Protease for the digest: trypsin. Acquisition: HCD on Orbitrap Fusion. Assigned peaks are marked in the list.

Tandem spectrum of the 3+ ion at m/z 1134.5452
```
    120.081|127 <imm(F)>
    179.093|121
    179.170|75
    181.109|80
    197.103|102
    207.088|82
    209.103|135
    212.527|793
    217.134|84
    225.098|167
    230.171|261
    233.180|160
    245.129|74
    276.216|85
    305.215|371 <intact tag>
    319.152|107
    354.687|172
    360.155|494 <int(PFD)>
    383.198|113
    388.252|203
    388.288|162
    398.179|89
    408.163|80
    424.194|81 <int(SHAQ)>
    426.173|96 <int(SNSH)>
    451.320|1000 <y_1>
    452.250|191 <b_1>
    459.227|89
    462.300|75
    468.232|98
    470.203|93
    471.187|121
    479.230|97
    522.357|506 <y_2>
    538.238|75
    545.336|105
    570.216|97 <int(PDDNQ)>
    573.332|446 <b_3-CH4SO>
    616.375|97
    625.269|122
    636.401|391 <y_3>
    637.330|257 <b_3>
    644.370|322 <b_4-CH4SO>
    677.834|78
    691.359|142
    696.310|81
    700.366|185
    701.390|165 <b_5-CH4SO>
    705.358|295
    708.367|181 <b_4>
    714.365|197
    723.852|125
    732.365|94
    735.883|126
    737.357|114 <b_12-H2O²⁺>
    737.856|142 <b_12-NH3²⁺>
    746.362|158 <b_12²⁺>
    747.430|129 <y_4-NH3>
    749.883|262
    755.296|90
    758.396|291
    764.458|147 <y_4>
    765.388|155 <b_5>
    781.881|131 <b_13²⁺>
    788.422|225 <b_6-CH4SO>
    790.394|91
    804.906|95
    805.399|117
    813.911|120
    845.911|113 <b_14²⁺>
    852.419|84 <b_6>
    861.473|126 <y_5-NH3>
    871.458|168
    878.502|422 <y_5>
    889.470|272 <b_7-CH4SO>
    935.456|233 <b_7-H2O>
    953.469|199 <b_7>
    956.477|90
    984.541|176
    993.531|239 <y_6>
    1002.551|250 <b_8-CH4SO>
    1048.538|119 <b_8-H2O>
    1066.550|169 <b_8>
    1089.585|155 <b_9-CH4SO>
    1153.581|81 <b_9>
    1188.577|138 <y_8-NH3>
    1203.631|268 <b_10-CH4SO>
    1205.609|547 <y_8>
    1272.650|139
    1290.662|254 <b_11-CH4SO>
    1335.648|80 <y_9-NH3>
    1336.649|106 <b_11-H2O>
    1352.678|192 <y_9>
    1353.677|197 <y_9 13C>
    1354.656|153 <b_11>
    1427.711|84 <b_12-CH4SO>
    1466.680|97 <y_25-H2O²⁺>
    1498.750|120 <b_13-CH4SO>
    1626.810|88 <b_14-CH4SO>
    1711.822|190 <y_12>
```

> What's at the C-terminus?
K, that is, lysine.

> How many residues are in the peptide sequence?
26 amino acid residues.

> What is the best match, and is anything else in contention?
1. (+304.21)-M(+15.99)GQAGSTISNSHAQPFDFPDDNQNAK(+304.21) | near certain, 99%